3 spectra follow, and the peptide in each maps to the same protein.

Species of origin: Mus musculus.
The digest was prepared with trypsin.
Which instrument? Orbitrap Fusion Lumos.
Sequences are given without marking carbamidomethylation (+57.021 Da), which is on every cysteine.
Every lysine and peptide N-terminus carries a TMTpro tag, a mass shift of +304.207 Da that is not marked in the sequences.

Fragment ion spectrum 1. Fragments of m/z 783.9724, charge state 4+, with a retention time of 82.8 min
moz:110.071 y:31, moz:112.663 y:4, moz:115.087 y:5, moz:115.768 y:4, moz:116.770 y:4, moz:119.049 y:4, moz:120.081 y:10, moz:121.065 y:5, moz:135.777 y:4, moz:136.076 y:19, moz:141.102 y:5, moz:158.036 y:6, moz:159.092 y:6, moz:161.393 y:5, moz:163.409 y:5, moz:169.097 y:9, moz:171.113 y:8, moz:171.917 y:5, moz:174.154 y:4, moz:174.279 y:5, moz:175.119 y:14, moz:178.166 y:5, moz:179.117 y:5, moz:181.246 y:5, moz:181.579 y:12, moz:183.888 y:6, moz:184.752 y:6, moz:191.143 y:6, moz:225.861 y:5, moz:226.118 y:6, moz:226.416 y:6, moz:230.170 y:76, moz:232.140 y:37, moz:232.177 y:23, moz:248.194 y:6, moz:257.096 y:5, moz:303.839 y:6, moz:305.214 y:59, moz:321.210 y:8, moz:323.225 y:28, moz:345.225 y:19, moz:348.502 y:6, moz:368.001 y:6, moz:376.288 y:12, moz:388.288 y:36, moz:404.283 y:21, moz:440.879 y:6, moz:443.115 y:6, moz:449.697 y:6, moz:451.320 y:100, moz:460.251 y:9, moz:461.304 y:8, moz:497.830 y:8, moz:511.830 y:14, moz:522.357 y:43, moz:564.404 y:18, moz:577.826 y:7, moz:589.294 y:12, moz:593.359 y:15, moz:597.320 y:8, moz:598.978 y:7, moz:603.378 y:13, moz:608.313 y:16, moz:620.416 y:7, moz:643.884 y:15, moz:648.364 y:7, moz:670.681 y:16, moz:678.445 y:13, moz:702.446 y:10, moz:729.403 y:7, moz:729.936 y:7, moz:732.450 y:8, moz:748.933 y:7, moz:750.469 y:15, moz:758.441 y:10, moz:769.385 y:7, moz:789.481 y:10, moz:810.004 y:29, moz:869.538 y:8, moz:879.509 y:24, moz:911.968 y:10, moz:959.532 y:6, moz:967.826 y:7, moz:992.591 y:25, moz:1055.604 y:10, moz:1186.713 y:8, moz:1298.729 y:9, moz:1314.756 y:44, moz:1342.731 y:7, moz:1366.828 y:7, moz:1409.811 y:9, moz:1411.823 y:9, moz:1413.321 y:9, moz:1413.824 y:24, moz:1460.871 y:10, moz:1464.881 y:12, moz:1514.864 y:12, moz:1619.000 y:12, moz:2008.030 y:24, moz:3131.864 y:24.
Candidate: VKGEYEVTPPKLEGELK
Posterior probability: 99%
Assignments:
451.32,y1
564.40,y2
750.47,y4
879.51,y5
992.59,y6
1619.00,y9
810.00,y9++
404.28,b1
511.83,b4++
593.36,b5++
1314.76,b6
1413.82,b7
1514.86,b8
748.93,b8-H2O++
376.29,a1
869.54,PPKLE internal
136.08,immonium Y
305.21,tag ion

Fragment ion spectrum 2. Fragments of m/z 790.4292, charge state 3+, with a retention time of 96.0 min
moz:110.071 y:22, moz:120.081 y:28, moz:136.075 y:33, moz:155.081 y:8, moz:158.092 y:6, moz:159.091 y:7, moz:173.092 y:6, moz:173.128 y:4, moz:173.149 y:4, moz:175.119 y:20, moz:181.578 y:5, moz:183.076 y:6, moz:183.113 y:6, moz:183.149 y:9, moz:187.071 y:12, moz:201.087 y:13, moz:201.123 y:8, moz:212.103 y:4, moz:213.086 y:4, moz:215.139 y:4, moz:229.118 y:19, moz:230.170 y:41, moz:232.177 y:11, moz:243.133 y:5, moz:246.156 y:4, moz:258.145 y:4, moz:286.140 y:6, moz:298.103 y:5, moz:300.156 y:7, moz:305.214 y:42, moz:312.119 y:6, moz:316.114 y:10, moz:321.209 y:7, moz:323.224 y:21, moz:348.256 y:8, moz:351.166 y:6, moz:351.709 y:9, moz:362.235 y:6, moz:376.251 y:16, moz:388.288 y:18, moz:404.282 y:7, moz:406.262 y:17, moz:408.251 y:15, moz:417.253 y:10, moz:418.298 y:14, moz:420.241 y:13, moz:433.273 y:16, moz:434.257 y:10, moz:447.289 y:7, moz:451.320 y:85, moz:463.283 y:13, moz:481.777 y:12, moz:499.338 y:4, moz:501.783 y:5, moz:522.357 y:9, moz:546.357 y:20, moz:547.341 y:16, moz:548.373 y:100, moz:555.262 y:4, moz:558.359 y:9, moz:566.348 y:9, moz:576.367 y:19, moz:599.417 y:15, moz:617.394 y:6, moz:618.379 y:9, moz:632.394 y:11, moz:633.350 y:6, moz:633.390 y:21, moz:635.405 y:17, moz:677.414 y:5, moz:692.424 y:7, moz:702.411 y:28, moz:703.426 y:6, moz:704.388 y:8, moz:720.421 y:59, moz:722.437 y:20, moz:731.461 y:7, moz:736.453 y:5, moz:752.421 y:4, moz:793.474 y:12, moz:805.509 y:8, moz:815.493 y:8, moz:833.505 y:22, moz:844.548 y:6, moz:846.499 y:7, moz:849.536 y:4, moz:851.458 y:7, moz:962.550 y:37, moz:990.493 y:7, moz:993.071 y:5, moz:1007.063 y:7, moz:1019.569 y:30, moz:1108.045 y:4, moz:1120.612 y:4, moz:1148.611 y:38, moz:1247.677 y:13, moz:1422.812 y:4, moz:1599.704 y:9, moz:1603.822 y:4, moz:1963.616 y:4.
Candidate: ASLGSLEGEVEAEASSPK
Posterior probability: 99%
Assignments:
451.32,y1
548.37,y2
635.41,y3
722.44,y4
793.47,y5
376.25,b1
463.28,b2
576.37,b3
633.39,b4
720.42,b5
833.51,b6
962.55,b7
1019.57,b8
1148.61,b9
1247.68,b10
617.39,y3-H2O
618.38,y3-NH3
558.36,b3-H2O
702.41,b5-H2O
815.49,b6-H2O
348.26,a1
692.42,a5
805.51,a6
1120.61,a9
173.09,EA-CO internal
173.13,SL-CO internal
183.08,EA-H2O internal
183.11,SL-H2O internal
187.07,EG internal
201.09,EA internal
201.12,SL internal
215.14,LE-CO internal
229.12,EV internal
243.13,LE internal
258.15,SLG internal
286.14,GEV internal
298.10,EGE-H2O internal
300.16,LEG internal
316.11,EGE internal
305.21,tag ion

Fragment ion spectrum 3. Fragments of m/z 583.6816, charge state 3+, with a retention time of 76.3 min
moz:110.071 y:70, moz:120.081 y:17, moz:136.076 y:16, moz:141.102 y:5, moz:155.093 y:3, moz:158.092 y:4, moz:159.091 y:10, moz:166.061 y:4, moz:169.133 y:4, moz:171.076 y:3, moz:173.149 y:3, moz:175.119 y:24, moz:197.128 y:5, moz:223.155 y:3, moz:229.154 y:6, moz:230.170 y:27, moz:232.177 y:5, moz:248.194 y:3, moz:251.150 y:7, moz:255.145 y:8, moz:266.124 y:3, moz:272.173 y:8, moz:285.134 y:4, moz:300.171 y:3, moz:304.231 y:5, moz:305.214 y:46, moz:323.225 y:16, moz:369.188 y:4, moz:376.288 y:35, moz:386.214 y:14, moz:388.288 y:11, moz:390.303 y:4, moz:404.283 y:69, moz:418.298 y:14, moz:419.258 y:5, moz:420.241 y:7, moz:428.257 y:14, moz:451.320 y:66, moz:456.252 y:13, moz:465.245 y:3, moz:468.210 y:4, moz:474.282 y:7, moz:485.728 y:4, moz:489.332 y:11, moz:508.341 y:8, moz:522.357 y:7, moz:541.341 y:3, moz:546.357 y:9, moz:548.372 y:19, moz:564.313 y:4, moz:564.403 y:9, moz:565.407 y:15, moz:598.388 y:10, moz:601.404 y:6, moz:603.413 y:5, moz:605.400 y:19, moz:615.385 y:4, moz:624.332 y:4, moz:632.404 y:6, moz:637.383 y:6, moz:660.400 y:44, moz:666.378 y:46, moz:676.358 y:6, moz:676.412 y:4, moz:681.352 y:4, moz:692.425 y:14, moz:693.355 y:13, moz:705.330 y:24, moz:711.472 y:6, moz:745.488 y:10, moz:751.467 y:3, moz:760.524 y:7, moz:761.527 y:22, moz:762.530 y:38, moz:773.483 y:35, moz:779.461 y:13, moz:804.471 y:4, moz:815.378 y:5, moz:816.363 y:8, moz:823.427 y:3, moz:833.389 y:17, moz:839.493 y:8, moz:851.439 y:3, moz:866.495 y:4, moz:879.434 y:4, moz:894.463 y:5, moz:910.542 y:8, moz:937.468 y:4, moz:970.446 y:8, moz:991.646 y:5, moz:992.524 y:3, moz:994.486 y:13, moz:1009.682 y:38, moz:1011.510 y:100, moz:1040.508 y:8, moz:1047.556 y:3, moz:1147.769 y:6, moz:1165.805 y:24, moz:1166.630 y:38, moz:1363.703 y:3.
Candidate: LAGNLHFSGPK
Posterior probability: 99%
Assignments:
451.32,y1
548.37,y2
605.40,y3
692.43,y4
839.49,y5
666.38,y10++
418.30,b1
489.33,b2
546.36,b3
660.40,b4
773.48,b5
910.54,b6
564.31,b8-NH3++
390.30,a1
632.40,a4
745.49,a5
110.07,immonium H
120.08,immonium F
305.21,tag ion

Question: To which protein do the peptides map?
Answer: AHNAK nucleoprotein (Ahnak, E9Q616).